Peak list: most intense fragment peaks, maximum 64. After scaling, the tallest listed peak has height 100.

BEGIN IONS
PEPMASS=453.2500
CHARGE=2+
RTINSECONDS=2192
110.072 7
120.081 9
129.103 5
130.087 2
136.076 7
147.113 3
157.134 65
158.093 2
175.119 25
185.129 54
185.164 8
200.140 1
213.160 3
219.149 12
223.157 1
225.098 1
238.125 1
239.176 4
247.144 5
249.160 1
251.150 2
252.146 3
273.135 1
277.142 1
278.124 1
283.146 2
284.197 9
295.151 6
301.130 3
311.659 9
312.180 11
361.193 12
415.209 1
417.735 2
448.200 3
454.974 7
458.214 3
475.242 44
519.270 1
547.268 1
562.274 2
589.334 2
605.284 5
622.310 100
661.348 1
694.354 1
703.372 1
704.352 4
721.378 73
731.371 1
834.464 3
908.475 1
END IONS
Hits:
  ALVFYHR	90%
Formula: C44H64N12O9
Calculated monoisotopic mass: 904.4919 Da
Bond coverage: 6 of 6
From protein: Outer dynein arm-docking complex subunit 4 (ODAD4, Q96NG3)
Position in protein: 100-106
Protein's organism: Homo sapiens
Measured neutral mass: 904.485 Da
Residues whose order the peaks leave open: none
Assigned peaks: 175.119: y1; 312.180: y2; 475.242: y3; 622.310: y4; 311.659: y4^2; 721.378: y5; 361.193: y5^2; 834.464: y6; 417.735: y6^2; 185.129: b2; 284.197: b3; 158.093: y1-NH3; 295.151: y2-NH3; 458.214: y3-NH3; 605.284: y4-NH3; 704.352: y5-NH3; 157.134: a2; 185.164: internal LV-CO; 213.160: internal LV; 219.149: internal VF-CO; 247.144: internal VF; 273.135: internal YH-CO; 301.130: internal YH; 448.200: internal FYH; 547.268: internal VFYH; 110.072: immonium H; 120.081: immonium F; 136.076: immonium Y

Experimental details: The material is from Homo sapiens. Precursors were fragmented using HCD.